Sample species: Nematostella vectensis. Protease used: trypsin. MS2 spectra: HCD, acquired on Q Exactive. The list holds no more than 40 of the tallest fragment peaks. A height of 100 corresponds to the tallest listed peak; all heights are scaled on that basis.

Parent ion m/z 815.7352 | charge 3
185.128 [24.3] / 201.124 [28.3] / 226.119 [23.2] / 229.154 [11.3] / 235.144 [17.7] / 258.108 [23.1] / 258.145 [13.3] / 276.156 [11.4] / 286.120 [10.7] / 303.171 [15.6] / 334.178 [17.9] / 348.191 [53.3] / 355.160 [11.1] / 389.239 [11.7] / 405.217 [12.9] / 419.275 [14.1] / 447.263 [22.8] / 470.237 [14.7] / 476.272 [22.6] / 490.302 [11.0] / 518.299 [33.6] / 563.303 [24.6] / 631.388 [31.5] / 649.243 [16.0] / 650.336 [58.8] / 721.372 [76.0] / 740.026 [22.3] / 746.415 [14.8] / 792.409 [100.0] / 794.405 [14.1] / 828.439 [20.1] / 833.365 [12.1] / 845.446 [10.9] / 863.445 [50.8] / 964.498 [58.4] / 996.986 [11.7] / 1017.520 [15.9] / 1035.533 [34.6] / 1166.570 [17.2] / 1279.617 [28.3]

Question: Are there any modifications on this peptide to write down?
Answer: None to report.

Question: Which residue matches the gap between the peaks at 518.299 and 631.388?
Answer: The gap comes to 113.089. The residue that fits is leucine or isoleucine (L/I), residue mass 113.084.

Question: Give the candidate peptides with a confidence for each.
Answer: LAYVALDFEQEMATAAASSSLEK - 99%

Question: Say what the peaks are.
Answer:
- b_2, 185.128
- SL internal, 201.124
- EQ internal, 258.108
- y_2-H2O, 258.145
- y_2, 276.156
- AYV internal, 334.178
- b_3, 348.191
- y_3, 389.239
- b_4, 447.263
- y_4, 476.272
- a_5, 490.302
- b_5, 518.299
- y_5, 563.303
- b_6, 631.388
- y_6, 650.336
- y_7, 721.372
- b_7, 746.415
- y_8, 792.409
- y_9-H2O, 845.446
- y_9, 863.445
- y_10, 964.498
- y_11-H2O, 1017.520
- y_11, 1035.533
- y_12, 1166.570
- b_11, 1279.617

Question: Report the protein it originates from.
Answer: Actin (NEMVEDRAFT_v1g169611, A7SEB1), residues 216 to 238.